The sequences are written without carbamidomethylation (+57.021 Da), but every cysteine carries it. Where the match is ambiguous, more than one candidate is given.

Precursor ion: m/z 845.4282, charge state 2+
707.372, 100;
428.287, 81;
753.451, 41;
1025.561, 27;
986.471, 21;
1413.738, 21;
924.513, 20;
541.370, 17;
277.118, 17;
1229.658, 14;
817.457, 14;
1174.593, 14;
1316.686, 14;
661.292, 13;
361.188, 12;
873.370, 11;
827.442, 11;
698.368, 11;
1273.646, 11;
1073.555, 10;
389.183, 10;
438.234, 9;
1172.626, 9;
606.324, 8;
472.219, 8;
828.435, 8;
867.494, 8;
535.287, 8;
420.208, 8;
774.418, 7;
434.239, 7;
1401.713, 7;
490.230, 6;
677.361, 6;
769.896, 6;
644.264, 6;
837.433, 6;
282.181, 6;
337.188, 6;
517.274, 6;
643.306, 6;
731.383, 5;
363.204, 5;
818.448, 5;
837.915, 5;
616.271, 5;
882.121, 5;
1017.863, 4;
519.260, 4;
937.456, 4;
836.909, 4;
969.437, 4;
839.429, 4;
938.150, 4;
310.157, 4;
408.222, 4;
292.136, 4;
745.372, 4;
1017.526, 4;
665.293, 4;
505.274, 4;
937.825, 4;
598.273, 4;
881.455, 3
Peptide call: FEPSGFTGNPDIPIAK
Confidence in the match: 99%
PTMs: none
Formula: C78H116N18O24
Monoisotopic mass: 1688.8410 Da
Intensity explained: 57%
Bonds covered: 10 of 15
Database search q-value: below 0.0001
Order taken from the database: F1-E2, P10-D11, P13-K16
Peaks accounted for:
707.372	y14^2
428.287	y4
753.451	y7
1025.561	y10
1413.738	y14
924.513	y9
541.370	y5
277.118	b2
1229.658	y12
1316.686	y13
698.368	y14-H2O^2
389.183	int PSGF
1172.626	y11
606.324	y12-H2O^2
867.494	y8
490.230	int PSGFT
282.181	int PIA
836.909	p-NH3^2
665.293	b6

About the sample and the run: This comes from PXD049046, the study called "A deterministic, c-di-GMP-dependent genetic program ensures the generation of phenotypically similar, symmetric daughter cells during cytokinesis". Sample source (organism): Myxococcus xanthus. Sample conditions: material: cells; treatment: biotin 100 µM and cephalexin 35 µg/ml; time: 4 h; medium: 1% CTT liquid medium; extract: streptavidin enrichment of biotinylated proteins, on-bead tryptic digest. The proteins had been digested by trypsin. Fragmentation by HCD; spectra measured on Orbitrap Exploris 480.